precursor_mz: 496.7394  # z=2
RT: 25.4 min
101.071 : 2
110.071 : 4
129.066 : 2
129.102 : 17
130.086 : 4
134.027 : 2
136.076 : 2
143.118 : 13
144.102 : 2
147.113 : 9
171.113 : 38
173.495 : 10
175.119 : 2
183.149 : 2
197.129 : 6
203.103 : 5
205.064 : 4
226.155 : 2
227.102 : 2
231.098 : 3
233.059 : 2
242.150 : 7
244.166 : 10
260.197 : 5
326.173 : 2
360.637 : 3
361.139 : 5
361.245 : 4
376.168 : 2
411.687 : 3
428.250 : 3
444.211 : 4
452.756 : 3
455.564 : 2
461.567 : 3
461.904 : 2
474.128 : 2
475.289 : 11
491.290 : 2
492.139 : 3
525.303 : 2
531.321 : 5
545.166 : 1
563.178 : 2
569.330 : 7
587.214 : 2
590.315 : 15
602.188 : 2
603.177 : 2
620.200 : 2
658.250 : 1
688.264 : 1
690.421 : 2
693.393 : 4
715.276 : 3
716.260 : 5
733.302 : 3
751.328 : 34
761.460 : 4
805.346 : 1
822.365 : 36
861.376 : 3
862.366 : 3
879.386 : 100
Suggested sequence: LGAC[Carboxymethyl]DNTLK (99%)
PTMs: carboxymethylation on C4; Molecular formula: C40H69N11O16S; Monoisotopic mass: 991.4644 Da; Precursor error: -0.2 ppm; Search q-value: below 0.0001; Precursor neutral mass: 991.464 Da; Order not shown by the fragments: none
Peak labels: 147.113 = y1, 260.197 = y2, 361.245 = y3, 475.289 = y4, 590.315 = y5, 751.328 = y6, 376.168 = y6 2+, 822.365 = y7, 411.687 = y7 2+, 879.386 = y8, 171.113 = b2, 242.150 = b3, 129.102 = y1-H2O, 130.086 = y1-NH3, 805.346 = y7-NH3, 861.376 = y8-H2O, 862.366 = y8-NH3, 715.276 = b7-H2O, 716.260 = b7-NH3, 143.118 = a2, 101.071 = int(GA-CO), 129.066 = int(GA), 205.064 = int(AC[Carboxymethyl]-CO), 233.059 = int(AC[Carboxymethyl]), 444.211 = int(DNTL), 492.139 = int(C[Carboxymethyl]DNT)

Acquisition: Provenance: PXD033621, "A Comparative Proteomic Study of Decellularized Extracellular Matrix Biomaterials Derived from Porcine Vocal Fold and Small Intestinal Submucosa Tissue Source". The sample was prepared from Sus scrofa. Conditions of this sample: material: vocal fold; treatment: native (not decellularized). The protease used was trypsin. What were the spectra measured on? Orbitrap Fusion.